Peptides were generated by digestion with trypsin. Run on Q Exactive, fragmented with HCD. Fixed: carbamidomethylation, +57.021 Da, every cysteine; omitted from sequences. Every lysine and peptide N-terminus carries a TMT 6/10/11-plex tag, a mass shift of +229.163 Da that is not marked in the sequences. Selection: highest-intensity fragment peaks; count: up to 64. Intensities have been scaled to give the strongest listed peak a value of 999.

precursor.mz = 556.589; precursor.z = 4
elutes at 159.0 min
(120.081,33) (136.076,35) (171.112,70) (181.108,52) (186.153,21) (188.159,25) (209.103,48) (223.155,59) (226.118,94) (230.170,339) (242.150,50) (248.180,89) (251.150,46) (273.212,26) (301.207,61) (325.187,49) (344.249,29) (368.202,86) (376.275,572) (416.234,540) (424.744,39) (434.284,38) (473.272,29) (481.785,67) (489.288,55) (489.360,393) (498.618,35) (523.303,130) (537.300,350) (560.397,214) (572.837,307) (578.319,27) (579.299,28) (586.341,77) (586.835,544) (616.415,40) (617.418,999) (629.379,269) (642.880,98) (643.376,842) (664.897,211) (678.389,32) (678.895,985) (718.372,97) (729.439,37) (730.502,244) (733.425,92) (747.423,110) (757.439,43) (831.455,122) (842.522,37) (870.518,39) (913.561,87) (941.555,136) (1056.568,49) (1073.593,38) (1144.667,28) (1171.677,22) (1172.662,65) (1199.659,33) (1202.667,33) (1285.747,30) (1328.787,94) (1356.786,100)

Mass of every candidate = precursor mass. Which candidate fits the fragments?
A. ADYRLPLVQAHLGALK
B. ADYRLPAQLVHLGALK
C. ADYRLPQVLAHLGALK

C, that is, ADYRLPQVLAHLGALK. How many b and y ions match? 18 for A, 16 for B and 22 for C.

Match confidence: 99%
What each peak is:
- imm Y, 136.08
- int(LG), 171.11
- int(AH-CO), 181.11
- int(AH), 209.10
- int(HL-CO), 223.16
- int(PQ), 226.12
- intact tag, 230.17
- int(LGA), 242.15
- int(HL), 251.15
- a1, 273.21
- b1, 301.21
- int(PQV), 325.19
- b4 2+, 368.20
- y1, 376.28
- b2, 416.23
- b5 2+, 424.74
- y6 2+, 434.28
- b6 2+, 473.27
- y2, 489.36
- b11 3+, 498.62
- b7 2+, 537.30
- y3, 560.40
- b8-NH3 2+, 578.32
- b3, 579.30
- b8 2+, 586.84
- y4, 617.42
- b9 2+, 643.38
- b10 2+, 678.90
- b4-NH3, 718.37
- y5, 730.50
- b11 2+, 747.42
- b5-NH3, 831.46
- b7-NH3, 1056.57
- b7, 1073.59
- a8, 1144.67
- b8, 1172.66
- b9, 1285.75
- a10, 1328.79
- b10, 1356.79